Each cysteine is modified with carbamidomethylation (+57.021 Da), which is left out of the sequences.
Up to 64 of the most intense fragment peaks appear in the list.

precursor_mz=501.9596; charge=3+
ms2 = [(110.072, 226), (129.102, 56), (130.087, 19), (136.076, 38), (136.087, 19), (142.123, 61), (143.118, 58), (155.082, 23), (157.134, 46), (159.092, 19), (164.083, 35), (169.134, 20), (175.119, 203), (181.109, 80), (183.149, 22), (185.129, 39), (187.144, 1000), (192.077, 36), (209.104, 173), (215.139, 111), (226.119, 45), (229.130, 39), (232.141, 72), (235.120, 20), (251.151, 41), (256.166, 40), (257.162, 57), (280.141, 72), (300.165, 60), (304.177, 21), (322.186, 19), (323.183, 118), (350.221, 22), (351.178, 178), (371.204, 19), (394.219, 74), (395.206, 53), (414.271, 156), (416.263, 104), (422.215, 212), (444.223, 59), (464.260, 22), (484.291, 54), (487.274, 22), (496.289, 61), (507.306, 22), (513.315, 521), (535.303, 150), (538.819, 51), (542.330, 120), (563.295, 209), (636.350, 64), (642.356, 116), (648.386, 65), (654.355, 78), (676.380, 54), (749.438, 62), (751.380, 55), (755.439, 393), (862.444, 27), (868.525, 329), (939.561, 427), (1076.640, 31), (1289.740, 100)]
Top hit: TIAAAHAIIEPGAIR (secure, 99%)
Mods: none
Error: +0.0 ppm
Explained intensity: 68%
Bonds covered: 9 of 14
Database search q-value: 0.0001
Protein: Cupin type-1 domain-containing protein (BJF96_g6168, A0A2J8DTG0)
Residues: 320-334
Organism: Verticillium dahliae
Observed mass: 1502.857 Da
Order taken from the database: T1-I2, G12-I14
Identified fragments:
y1	175.119
y4	416.263
y5	513.315
y5²⁺	257.162
y6	642.356
y7	755.439
y8	868.525
y9	939.561
y10	1076.640
y10²⁺	538.819
y13	1289.740
b2	215.139
b7	636.350
b8	749.438
b10²⁺	496.289
b10-H2O²⁺	487.274
a2	187.144
internal-PG	155.082
internal-IA-CO	157.134
internal-AH-CO	181.109
internal-IA	185.129
internal-AH	209.104
internal-PGA	226.119
internal-IAA	256.166
internal-AAH	280.141
internal-HAI	322.186
internal-AAAH	351.178
Imm-H	110.072

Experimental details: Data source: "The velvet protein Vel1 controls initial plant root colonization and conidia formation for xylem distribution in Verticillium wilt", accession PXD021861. Species sampled: Verticillium dahliae JR2. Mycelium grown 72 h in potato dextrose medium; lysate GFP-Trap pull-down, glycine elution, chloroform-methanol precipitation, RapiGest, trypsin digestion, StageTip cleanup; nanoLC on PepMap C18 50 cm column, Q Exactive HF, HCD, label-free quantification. The sample: strain: JR2; material: mycelium; medium: potato dextrose medium; time: 72 h growth; extract: GFP-Trap affinity pull-down. The enzyme used for digestion was trypsin. Tandem mass spectra were obtained on Q Exactive HF. Fragments with a clear isotope pattern were recalculated as singly charged ions.